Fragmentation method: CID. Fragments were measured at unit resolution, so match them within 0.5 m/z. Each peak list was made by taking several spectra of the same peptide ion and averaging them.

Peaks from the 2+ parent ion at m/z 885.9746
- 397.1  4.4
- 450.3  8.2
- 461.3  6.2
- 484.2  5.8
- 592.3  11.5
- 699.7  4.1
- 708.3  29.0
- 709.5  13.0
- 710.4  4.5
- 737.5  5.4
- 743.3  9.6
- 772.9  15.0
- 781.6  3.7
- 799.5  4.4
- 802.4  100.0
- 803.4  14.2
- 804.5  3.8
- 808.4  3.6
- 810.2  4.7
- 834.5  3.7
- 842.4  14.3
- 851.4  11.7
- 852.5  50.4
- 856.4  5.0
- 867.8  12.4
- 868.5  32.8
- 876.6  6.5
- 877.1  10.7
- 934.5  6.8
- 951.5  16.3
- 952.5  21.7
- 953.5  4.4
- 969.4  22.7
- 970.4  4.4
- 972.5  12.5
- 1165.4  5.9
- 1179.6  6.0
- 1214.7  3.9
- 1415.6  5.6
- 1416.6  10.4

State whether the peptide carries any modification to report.
No reportable modification.

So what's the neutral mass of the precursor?
In daltons, 1769.935, from (m/z − 1.00728) × 2.

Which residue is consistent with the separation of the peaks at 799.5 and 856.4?
The interval measures 56.9 and matches glycine (G), residue mass 57.0.

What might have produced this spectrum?
- ILASGDNQGIPIMSNIK 99%

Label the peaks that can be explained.
461.3 is y(4)+, 592.3 is y(5)+, 737.5 is y(14)++, 772.9 is y(15)++, 799.5 is b(8)+, 802.4 is y(7)+, 803.4 is y(7)+ M+1, 856.4 is b(9)+, 877.1 is precursor-H2O++, 951.5 is b(10)-H2O+, 952.5 is b(10)-NH3+, 953.5 is b(10)-NH3+ M+1, 969.4 is b(10)+, 970.4 is b(10)+ M+1, 972.5 is y(9)+, 1179.6 is b(12)+, 1214.7 is y(11)+

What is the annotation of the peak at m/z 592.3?
m/z 592.3 is y(5)+: the last 5 residues (MSNIK), charge 1+.

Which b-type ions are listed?
b8, b9, b10 and b12.

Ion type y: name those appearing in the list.
y4, y5, y7, y9, y11, y14 and y15.

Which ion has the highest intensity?
At m/z 802.4 the ion is y(7)+, which denotes the last 7 residues (PIMSNIK), charge 1+.